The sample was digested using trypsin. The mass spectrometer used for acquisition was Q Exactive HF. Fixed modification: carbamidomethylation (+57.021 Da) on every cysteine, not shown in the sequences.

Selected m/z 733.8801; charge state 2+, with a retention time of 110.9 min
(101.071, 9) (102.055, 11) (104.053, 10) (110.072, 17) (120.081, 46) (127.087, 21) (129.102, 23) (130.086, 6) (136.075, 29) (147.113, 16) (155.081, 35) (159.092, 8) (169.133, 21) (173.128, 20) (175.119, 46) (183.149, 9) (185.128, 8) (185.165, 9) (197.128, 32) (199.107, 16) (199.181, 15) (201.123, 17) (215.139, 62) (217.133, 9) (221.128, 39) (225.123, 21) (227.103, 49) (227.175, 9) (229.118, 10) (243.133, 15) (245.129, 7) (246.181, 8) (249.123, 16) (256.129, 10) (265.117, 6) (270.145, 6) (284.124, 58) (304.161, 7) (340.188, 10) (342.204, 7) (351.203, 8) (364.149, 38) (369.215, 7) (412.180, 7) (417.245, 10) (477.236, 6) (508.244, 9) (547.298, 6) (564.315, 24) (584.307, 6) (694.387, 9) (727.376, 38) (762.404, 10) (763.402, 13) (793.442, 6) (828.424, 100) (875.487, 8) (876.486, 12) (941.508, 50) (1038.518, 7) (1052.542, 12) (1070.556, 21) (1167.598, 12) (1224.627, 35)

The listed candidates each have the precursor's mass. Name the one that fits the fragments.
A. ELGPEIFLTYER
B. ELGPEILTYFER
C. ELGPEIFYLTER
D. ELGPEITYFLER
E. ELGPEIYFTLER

D fits best.

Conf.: 0.99
Explained peaks: 828.424 (y6); 215.139 (a2); 284.124 (int GPE); 941.508 (y7); 227.103 (int PE); 175.119 (y1); 120.081 (imm(F)); 727.376 (y5); 155.081 (int GP); 1224.627 (y10); 136.075 (imm(Y)); 564.315 (y4); 225.123 (b2-H2O); 127.087 (int GP-CO); 1070.556 (y8); 199.107 (int PE-CO); 243.133 (b2); 1167.598 (y9); 1052.542 (y8-H2O); 102.055 (a1); 340.188 (int PEI); 417.245 (y3); 508.244 (b5-H2O); 304.161 (y2); 265.117 (int TY); 584.307 (y9²⁺)